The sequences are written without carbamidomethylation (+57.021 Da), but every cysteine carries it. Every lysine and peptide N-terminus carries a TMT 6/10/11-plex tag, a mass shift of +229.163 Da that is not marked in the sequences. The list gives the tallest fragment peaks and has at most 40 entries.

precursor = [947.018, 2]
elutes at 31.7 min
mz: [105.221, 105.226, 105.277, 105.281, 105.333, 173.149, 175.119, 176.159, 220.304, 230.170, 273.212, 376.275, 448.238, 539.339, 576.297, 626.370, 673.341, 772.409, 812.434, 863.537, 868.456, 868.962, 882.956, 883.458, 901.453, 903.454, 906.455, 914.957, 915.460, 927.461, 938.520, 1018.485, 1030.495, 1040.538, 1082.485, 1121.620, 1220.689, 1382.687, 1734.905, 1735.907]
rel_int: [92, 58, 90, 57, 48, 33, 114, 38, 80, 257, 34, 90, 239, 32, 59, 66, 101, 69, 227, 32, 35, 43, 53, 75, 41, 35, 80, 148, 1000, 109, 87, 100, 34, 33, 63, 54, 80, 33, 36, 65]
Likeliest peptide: FKEEEVPGGWTR
Probability correct: 0.99
Other contenders: -
Modifications: only the fixed ones | Elemental formula: C81[13C]8H135N19[15N]2O24 | Calculated mass: 1892.0198 Da | Explained intensity: 19% | Cleavages seen: 5 of 11 | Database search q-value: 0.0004 | Protein: Dissimilatory-type sulfite reductase subunit alpha (dsrA, A0A6P1ZMT0) | Position in protein: 415-426 | Organism: Oceanidesulfovibrio marinus | Specificity: one end was not made by the enzyme | Stretches of unproven order: F1-E3, P7-T11
Annotated peaks:
230.170  cleaved tag
175.119  y1
673.341  y6
1220.689  b6
772.409  y7
1121.620  b5
901.453  y8
1030.495  y9
863.537  b3

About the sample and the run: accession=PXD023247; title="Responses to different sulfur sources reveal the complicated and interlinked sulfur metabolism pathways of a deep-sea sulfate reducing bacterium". Material from Oceanidesulfovibrio marinus was analysed. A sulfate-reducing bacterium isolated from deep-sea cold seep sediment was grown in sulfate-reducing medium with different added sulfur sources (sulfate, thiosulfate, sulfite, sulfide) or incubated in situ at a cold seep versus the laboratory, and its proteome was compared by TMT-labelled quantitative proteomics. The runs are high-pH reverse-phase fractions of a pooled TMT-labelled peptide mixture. Conditions of this sample: run type: fraction series; strain: CS1; material: cells. Enzymatic digestion was performed using trypsin. Acquired on Q Exactive Plus with HCD.